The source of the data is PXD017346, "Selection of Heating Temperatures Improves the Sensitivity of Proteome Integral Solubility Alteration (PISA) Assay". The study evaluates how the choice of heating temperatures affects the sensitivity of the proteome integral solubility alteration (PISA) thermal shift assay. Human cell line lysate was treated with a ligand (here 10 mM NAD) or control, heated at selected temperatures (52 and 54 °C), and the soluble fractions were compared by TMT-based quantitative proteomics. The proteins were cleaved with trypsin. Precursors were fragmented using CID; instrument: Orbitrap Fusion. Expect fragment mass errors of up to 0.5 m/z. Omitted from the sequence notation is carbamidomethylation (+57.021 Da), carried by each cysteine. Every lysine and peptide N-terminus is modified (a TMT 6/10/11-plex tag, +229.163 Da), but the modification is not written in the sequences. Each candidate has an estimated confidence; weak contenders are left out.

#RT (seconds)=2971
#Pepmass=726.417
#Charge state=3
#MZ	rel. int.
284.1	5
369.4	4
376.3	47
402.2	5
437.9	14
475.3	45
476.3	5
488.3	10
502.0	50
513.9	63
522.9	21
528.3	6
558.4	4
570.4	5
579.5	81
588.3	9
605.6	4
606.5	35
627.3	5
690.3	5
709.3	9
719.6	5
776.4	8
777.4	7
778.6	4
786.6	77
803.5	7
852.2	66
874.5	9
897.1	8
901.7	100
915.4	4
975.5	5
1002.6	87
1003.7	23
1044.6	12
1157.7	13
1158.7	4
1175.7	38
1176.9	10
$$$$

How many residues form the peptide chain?
16 residues in total.

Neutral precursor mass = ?
The calculation (m/z − 1.00728) × 3 returns 2176.229 Da.

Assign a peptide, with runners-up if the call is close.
{"EM(+15.99)ALLATSLPEGIMVK": "confident"}

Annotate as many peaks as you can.
901.7 b15^2
1002.6 y7
579.5 b9-18^2
786.6 b13^2
852.2 b14^2
502.0 y7^2
376.3 y1
475.3 y2
1175.7 b9
606.5 y3
1003.7 y7 isotope
522.9 b8-18^2
437.9 b6^2
1157.7 b9-18
1044.6 b8-18
1176.9 b9 isotope
488.3 b2-18 or b7^2
588.3 b9^2
874.5 b6
776.4 y5
803.5 b5
719.6 y4
690.3 b4
975.5 b7
476.3 y2 isotope
1158.7 b9-18 isotope
558.4 y8^2

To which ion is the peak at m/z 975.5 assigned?
Identity of m/z 975.5: b7 - the first 7 residues (EMALLAT), charge 1+.